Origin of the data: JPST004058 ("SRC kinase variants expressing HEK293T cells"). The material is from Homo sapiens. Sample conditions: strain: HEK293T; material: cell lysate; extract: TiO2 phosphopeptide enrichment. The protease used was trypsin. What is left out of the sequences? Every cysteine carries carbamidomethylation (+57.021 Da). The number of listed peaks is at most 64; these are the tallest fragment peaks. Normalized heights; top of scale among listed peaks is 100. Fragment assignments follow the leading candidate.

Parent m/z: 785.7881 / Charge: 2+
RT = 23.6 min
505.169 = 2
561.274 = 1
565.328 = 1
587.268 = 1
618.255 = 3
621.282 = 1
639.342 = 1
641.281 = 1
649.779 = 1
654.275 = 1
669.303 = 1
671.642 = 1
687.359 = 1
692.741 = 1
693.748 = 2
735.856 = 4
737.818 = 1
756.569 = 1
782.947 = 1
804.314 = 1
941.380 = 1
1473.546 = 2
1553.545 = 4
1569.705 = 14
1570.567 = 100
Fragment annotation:
505.169	y3
618.255	y4
692.741	y10(2+)
804.314	y6
941.380	y7
1570.567	precursor
Assignment: WAEY(ph)HADIY(ph)DK - highly likely
PTMs: phosphorylation on Y4 and phosphorylation on Y9
Theoretical neutral mass: 1569.5578 Da
Precursor error: +2.4 ppm
Bonds covered: 5 of 10
Source protein: 14 kDa phosphohistidine phosphatase (PHPT1, Q9NRX4)
Taxon: Homo sapiens
Observed mass: 1569.562 Da
Residues the ladder does not order: A2-Y4, A6-D7, Y9-K11